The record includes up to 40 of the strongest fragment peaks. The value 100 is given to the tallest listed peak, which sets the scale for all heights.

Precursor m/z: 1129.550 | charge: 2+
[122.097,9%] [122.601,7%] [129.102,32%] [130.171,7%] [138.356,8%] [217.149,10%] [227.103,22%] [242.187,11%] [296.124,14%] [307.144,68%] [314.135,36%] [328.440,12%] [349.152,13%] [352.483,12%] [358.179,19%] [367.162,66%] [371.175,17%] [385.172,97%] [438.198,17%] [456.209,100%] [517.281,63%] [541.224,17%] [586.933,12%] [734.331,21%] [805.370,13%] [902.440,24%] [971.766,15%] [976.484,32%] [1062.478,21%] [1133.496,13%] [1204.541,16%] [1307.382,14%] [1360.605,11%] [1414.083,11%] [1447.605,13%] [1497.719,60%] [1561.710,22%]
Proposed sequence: [+26.0157]-EASAALKPM[+15.9949]IAAGAEAGC[+57.0215]PIC[+57.0215]K
Confidence in the match: fairly confident
Lower-ranked matches: nothing close
Mods: an acetaldehyde adduct on the N-terminus, oxidation on M9, carbamidomethylation on C18 and carbamidomethylation on C21 | Calculated mass: 2257.0905 Da | Bond coverage: 11 of 21 | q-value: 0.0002 | Order not shown by the fragments: E1-A2, L6-K7, P8-I10, G13-E15, G17-C18, P19-I20, C21-K22
Peak annotations: 129.102 y1-H2O | 227.103 b2 | 242.187 int. LK | 296.124 b3-H2O | 307.144 y2 | 314.135 b3 | 358.179 int. PM[+15.9949]I | 367.162 b4-H2O | 371.175 int. C[+57.0215]PI | 385.172 b4 | 438.198 b5-H2O | 456.209 b5 | 517.281 y4 | 734.331 y6 | 805.370 y7 | 976.484 b20++ | 1062.478 y10 | 1204.541 y12 | 1497.719 y15-CH4SO | 1561.710 y15

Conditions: Sample species: Prevotella intermedia ATCC 25611 = DSM 20706. The sample: strain: ATCC 25611; medium: brain-heart infusion and tryptic soy broth with hemin, vitamin K and cysteine; time: 24 h growth. For digestion, trypsin was used. The instrument used was Orbitrap Fusion Lumos.